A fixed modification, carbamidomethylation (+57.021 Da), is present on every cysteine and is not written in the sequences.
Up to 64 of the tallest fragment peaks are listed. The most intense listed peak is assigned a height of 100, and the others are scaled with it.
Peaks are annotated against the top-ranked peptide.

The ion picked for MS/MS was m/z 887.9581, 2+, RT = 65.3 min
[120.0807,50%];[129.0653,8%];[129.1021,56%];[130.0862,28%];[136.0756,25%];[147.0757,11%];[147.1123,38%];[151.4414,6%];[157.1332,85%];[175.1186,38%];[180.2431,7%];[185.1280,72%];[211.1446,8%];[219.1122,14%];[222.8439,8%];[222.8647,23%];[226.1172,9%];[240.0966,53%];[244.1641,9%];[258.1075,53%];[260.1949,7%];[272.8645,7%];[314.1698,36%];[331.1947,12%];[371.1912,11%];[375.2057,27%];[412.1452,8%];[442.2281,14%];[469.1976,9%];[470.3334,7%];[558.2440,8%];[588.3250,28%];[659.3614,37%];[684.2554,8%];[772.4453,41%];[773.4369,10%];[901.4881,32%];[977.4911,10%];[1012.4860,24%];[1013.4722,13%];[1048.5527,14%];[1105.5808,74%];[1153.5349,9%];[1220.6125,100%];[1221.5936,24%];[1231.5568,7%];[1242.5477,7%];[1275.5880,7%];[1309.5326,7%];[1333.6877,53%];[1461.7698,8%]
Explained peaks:
m/z 147.11: y1
m/z 375.21: y3
m/z 588.33: y5
m/z 659.36: y6
m/z 772.45: y7
m/z 901.49: y8
m/z 1048.55: y9
m/z 1105.58: y10
m/z 1220.61: y11
m/z 1333.69: y12
m/z 185.13: b2
m/z 314.17: b3
m/z 442.23: b4
m/z 129.10: y1-H2O
m/z 130.09: y1-NH3
m/z 157.13: a2
m/z 129.07: int AG
m/z 240.10: int EQ-H2O
m/z 258.11: int EQ
m/z 371.19: int LEQ
m/z 120.08: immonium F
Likeliest peptide: ALEQLN(+0.98)GFELAGRPMK
ID confidence: 0.99
PTMs: deamidation on N6
Monoisotopic mass: 1773.9084 Da
Error: -3.8 ppm
Matched intensity: 72%
Cleavages seen: 12 of 15
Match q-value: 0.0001
Protein: RNA-binding protein 39 (Rbm39, Q8VH51)
Organism: Mus musculus
Order taken from the database: A1-L2, G12-R13, P14-M15

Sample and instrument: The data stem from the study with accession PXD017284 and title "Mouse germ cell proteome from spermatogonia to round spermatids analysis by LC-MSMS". Derived from Mus musculus. Conditions of this sample: material: male germ cells; fraction: fraction 3. The digest was prepared with trypsin. Spectra from Q Exactive HF, fragmentation method HCD.